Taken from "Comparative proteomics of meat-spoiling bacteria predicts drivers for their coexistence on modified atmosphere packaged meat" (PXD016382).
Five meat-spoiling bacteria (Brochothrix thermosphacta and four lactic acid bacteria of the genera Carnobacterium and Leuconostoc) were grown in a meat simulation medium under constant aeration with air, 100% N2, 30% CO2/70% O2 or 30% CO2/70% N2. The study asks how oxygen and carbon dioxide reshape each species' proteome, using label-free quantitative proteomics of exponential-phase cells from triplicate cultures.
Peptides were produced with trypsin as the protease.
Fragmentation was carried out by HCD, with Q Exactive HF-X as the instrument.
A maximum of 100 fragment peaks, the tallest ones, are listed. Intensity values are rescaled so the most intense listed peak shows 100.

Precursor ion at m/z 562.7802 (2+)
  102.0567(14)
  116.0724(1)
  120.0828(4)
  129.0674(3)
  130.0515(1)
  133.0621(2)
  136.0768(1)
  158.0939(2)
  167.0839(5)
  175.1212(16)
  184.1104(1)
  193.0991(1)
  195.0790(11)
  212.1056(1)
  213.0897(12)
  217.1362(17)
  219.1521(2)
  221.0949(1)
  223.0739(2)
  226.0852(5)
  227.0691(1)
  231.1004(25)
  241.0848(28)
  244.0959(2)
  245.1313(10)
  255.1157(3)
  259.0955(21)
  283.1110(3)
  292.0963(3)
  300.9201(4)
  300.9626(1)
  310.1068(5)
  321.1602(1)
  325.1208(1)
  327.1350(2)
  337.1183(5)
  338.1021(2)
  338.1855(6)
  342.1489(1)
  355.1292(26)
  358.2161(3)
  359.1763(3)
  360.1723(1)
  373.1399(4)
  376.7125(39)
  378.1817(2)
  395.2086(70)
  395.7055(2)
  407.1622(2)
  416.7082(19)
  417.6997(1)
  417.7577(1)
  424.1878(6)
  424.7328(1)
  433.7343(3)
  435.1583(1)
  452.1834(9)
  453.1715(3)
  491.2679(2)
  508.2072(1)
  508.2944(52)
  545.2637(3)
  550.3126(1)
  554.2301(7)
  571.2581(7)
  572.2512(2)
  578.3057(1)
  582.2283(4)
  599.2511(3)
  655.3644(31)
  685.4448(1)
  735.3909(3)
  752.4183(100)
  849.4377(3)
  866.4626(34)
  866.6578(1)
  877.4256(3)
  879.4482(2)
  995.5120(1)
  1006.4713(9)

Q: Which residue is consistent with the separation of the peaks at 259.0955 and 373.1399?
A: Spacing 114.0444 -> asparagine (N), residue mass 114.0429.

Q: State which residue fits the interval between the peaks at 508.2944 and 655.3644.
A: The peaks are 147.0700 apart, matching phenylalanine (F) with residue mass 147.0684.

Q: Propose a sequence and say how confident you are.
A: EENPFLGYR
Match probability: 99%

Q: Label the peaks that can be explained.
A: a1 = 102.0567; Imm-F = 120.0828; Imm-Y = 136.0768; y1-NH3 = 158.0939; y1 = 175.1212; internal-NP-CO = 184.1104; internal-GY-CO = 193.0991; internal-NP = 212.1056; internal-PF-CO = 217.1362; internal-GY = 221.0949; internal-EN-H2O = 226.0852; a2 = 231.1004; b2-H2O = 241.0848; internal-EN = 244.0959; internal-PF = 245.1313; b2 = 259.0955; y2-NH3 = 321.1602; y2 = 338.1855; b3-H2O = 355.1292; internal-PFL = 358.2161; internal-NPF = 359.1763; b3 = 373.1399; y6^2 = 376.7125; y3-NH3 = 378.1817; y3 = 395.2086; y7^2 = 433.7343; b4-H2O = 452.1834; b4-NH3 = 453.1715; y4-NH3 = 491.2679; y4 = 508.2944; internal-PFLGY = 578.3057; b5-H2O = 599.2511; y5 = 655.3644; y6-NH3 = 735.3909; y6 = 752.4183; y7-NH3 = 849.4377; y7 = 866.4626; y8 = 995.5120

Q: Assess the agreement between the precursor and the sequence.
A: The mass error is +14.2 ppm, as the calculated m/z is 562.7722.